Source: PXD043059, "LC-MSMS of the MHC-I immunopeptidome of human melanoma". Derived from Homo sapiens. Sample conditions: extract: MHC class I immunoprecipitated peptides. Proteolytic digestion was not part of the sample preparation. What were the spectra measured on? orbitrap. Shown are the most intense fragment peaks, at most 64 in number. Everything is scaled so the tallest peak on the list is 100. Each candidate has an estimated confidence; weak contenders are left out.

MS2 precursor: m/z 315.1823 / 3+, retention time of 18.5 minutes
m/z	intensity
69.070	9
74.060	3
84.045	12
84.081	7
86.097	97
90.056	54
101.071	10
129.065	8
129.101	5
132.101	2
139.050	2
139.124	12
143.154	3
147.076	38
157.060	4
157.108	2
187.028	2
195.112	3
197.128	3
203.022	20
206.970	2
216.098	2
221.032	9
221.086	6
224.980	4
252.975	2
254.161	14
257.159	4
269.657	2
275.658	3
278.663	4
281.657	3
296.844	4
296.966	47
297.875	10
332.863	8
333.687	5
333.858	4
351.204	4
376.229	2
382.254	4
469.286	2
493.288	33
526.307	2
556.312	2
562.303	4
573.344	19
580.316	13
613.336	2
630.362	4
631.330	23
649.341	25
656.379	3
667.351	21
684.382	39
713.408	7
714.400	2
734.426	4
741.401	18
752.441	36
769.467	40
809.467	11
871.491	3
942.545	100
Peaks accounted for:
  90.056 y1
  147.076 y2
  254.161 b2
  382.254 b3
  469.286 b4
  556.312 b5
  278.663 b5^2
  684.382 b6
  129.065 y2-18
  269.657 b5-18^2
  667.351 b6-17
  333.687 b6-18^2
  656.379 a6
  84.045 imm. Q-17
  84.081 imm. K-17
  86.097 imm. L/I
  101.071 imm. Q
ID: RPKSSQIGA
Probability correct: 0.99
Modifications: none
Error: +0.4 ppm
Explained intensity: 38%
Backbone bonds with an ion: 7 of 8
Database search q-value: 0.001
From protein: Pyridoxine-5'-phosphate oxidase (PNPO, Q9NVS9)
Stretches of unproven order: R1-P2